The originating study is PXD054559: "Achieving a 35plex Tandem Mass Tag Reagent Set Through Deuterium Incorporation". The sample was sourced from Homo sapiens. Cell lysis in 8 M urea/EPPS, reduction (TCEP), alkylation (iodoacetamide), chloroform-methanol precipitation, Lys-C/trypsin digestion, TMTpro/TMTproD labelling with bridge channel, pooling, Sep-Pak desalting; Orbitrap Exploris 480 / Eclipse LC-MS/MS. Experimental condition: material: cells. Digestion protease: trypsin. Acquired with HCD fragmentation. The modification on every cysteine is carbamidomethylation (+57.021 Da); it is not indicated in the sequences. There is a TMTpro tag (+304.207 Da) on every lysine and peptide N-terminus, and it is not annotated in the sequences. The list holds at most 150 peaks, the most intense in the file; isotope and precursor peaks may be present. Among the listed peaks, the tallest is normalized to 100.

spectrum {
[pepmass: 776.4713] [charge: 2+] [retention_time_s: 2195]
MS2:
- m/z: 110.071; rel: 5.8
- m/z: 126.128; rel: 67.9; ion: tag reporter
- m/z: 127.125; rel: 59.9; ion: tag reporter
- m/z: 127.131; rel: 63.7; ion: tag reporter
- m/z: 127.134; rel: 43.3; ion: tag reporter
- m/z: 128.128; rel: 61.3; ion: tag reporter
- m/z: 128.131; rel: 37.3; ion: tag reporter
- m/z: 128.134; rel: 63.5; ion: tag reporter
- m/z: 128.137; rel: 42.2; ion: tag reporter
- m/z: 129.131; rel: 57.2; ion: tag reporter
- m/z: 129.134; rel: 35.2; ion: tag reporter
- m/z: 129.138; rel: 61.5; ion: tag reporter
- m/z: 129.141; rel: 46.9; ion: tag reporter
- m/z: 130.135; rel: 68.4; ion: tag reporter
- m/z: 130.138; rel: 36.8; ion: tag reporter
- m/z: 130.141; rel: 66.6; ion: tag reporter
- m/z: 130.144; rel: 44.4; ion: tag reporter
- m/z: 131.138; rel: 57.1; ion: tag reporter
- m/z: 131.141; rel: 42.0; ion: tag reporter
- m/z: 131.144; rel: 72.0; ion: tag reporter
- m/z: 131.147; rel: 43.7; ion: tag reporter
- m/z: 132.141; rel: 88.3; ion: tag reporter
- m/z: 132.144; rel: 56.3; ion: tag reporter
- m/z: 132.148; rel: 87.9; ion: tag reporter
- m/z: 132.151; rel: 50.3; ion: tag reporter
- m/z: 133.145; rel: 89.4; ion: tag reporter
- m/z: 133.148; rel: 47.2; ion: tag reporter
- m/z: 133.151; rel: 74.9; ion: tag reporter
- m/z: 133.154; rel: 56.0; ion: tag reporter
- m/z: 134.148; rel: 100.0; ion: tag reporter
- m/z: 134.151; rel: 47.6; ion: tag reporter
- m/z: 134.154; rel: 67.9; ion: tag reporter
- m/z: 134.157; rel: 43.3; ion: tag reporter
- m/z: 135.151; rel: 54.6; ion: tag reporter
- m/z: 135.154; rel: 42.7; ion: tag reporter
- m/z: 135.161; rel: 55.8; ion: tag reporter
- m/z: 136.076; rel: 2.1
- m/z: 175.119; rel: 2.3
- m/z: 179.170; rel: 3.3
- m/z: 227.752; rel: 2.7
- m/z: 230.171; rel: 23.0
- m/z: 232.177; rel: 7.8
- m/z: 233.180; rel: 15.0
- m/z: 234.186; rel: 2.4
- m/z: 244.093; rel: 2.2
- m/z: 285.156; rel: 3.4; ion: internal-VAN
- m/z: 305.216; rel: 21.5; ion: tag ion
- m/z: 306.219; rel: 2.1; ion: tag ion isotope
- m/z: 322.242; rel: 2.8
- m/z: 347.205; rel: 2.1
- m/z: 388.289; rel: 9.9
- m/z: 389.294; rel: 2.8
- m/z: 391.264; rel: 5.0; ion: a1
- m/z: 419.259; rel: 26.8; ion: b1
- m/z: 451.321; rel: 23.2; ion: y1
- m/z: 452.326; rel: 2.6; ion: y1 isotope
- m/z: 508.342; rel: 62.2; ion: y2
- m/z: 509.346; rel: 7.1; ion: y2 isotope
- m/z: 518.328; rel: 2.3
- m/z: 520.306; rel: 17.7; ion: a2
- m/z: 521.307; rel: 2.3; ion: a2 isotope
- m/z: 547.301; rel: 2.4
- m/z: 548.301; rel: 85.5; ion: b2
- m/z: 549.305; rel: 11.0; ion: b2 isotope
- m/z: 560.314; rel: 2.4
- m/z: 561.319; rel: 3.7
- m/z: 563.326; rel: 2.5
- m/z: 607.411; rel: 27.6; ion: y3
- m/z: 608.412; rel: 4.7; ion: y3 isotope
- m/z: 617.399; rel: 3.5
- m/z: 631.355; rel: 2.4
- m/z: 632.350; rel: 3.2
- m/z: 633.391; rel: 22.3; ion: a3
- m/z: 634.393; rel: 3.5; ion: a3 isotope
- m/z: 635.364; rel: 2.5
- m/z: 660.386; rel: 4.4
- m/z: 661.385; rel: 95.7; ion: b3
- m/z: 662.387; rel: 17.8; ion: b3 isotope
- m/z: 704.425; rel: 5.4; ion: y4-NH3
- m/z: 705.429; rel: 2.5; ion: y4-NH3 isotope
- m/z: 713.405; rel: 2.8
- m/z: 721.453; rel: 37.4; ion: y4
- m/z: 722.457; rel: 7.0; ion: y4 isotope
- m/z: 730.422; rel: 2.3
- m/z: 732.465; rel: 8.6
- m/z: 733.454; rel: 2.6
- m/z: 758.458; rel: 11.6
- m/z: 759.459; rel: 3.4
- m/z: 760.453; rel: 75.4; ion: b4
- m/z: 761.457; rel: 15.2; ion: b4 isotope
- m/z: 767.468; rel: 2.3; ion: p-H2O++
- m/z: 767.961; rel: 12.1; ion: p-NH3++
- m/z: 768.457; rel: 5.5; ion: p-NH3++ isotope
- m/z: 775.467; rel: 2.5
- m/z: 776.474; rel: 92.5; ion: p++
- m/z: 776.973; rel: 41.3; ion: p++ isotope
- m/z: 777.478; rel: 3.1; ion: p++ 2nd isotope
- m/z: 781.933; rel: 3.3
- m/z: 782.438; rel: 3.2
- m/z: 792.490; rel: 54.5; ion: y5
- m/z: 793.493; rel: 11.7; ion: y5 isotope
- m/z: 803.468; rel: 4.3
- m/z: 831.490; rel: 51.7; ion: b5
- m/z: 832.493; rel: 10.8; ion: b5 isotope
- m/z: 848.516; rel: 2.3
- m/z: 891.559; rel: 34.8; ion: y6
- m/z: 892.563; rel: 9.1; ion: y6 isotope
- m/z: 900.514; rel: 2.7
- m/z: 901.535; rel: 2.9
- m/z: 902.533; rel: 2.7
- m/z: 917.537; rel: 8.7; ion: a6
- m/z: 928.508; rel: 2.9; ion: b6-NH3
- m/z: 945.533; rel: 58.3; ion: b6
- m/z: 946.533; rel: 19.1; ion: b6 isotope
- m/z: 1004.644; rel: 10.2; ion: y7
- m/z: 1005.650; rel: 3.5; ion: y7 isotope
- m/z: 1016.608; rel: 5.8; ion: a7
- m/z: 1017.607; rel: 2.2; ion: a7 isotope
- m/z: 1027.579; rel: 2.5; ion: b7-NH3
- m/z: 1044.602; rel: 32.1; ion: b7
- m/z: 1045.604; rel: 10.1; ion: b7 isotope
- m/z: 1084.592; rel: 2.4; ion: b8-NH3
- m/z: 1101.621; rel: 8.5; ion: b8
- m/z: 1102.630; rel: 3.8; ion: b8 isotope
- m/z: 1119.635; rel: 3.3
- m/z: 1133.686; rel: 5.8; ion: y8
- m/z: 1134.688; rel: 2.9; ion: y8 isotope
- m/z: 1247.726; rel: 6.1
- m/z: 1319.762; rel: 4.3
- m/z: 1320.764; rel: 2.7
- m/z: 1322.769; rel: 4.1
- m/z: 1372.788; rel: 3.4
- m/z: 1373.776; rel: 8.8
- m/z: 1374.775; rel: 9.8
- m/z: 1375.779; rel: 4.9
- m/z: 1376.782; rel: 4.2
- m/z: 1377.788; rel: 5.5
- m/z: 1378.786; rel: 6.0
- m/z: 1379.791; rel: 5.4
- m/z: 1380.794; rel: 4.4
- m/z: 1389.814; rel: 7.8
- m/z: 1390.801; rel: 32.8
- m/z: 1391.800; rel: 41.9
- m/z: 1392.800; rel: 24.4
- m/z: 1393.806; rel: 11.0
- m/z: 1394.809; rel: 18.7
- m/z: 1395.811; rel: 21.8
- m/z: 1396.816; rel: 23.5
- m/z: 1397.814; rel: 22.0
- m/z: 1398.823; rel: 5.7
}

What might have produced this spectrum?
NEIVANVGK
Posterior probability: 0.99
Runners-up: none

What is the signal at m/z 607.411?
The ion y3 gives the peak at m/z 607.411; it corresponds to the last 3 residues (VGK), charge 1+.

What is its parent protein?
Leucine-rich repeat flightless-interacting protein 1 (LRRFIP1, Q32MZ4), residues 306 to 314.

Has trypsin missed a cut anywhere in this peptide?
No missed sites.